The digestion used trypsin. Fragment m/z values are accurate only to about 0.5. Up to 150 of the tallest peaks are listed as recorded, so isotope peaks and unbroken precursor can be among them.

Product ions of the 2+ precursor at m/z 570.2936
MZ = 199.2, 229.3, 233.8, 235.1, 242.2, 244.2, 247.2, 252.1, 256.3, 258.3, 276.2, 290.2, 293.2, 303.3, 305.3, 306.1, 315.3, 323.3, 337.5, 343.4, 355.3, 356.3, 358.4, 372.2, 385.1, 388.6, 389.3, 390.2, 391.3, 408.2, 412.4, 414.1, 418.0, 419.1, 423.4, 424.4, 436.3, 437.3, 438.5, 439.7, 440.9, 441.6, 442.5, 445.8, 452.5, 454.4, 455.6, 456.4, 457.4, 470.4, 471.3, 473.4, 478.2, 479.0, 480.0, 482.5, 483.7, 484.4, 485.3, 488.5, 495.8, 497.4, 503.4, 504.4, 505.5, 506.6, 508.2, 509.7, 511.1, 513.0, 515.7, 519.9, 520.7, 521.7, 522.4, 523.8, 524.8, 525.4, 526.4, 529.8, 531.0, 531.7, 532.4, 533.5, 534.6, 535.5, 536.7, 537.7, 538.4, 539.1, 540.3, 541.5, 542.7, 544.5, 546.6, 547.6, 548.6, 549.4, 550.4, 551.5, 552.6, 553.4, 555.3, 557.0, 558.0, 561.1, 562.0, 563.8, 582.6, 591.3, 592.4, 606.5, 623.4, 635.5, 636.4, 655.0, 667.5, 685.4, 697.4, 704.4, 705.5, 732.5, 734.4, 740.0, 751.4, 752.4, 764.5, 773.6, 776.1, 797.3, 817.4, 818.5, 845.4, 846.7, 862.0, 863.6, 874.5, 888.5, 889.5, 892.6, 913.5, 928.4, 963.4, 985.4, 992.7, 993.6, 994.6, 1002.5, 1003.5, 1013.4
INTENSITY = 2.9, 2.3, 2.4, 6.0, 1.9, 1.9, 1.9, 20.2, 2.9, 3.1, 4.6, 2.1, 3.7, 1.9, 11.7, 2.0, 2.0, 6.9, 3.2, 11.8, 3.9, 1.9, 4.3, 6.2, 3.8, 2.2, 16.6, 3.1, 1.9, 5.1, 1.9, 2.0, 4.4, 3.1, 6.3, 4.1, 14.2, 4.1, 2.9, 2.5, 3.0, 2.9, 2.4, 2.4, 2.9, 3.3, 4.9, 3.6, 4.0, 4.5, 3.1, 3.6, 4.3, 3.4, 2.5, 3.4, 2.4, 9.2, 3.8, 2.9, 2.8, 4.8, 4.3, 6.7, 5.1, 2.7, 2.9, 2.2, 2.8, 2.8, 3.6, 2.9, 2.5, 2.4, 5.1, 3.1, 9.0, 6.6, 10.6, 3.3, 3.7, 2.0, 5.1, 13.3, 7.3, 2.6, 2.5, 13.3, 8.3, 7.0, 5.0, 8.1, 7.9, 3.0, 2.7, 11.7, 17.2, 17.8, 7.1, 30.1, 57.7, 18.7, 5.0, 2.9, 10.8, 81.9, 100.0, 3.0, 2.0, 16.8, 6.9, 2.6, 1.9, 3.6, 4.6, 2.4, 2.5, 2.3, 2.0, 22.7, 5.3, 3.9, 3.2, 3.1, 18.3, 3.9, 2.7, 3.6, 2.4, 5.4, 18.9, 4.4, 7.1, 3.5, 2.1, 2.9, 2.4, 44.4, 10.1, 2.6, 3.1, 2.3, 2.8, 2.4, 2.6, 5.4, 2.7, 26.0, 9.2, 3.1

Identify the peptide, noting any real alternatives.
HNALLSDNQK
Probability correct: 99%
Other candidates: none in contention

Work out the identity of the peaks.
235.1 is b2-NH3+ | 252.1 is b2+ | 323.3 is b3+ | 372.2 is y3-NH3+ | 389.3 is y3+ | 390.2 is y3+ isotope | 408.2 is a4+ | 436.3 is b4+ | 437.3 is b4+ isotope | 549.4 is b5+ | 550.4 is b5+ isotope | 561.1 is precursor-H2O++ | 591.3 is y5+ | 592.4 is y5+ isotope | 636.4 is b6+ | 704.4 is y6+ | 705.5 is y6+ isotope | 734.4 is b7-NH3+ | 751.4 is b7+ | 752.4 is b7+ isotope | 817.4 is y7+ | 818.5 is y7+ isotope | 888.5 is y8+ | 889.5 is y8+ isotope | 993.6 is b9+ | 994.6 is b9+ isotope | 1002.5 is y9+ | 1003.5 is y9+ isotope

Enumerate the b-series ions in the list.
b2, b3, b4, b5, b6, b7 and b9.

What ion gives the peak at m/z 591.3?
The identity of the m/z 591.3 peak is y5+: the last 5 residues (SDNQK), charge 1+.

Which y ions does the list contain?
y3, y5, y6, y7, y8 and y9.